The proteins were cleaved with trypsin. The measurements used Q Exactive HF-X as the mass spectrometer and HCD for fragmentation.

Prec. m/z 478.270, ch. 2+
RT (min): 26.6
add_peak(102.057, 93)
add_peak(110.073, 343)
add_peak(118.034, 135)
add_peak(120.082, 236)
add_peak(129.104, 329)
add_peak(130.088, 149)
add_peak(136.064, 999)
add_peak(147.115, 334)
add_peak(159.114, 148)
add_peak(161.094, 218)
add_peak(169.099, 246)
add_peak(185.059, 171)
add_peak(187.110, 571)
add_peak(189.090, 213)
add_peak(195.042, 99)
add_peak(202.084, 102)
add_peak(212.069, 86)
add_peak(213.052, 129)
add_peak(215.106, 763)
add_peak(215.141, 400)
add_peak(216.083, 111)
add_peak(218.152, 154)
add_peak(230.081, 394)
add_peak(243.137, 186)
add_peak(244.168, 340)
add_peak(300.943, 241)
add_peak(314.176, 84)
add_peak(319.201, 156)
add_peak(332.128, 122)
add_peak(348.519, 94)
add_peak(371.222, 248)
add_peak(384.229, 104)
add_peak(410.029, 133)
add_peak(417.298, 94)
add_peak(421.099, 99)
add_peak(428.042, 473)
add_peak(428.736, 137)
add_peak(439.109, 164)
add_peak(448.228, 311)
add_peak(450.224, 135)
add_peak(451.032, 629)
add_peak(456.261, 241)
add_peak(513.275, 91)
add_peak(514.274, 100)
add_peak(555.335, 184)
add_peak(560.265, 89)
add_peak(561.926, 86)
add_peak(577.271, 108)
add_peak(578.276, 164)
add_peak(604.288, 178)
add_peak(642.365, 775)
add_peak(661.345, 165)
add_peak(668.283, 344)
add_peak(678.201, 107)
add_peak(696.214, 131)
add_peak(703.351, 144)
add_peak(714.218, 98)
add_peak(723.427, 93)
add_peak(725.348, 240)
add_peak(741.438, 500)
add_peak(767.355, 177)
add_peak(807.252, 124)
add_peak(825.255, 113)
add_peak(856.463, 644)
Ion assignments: {"147.115": "y(1) +K", "218.152": "y(2) +A", "319.201": "y(3) +T", "456.261": "y(4) +H", "555.335": "y(5) +V", "642.365": "y(6) +S", "741.438": "y(7) +V", "371.222": "y(7)(2+)", "856.463": "y(8) +D", "428.736": "y(8)(2+)", "215.106": "b(2) +VD", "314.176": "b(3) +V", "129.104": "y(1)-18", "130.088": "y(1)-17", "723.427": "y(7)-18", "187.110": "a(2)", "110.073": "Imm-H"}
Candidate: VDVSVHTAK
Confidence: 0.99
Other candidates: -
Monoisotopic mass: 954.5134 Da | Intensity explained: 38% | Cleavages seen: 8 of 8 | Source protein: Small ribosomal subunit protein uS3 (rpsC, A0AB35G0I9) | Location: 65-73 | Neutral mass: 954.525 Da | Residues whose order the peaks leave open: none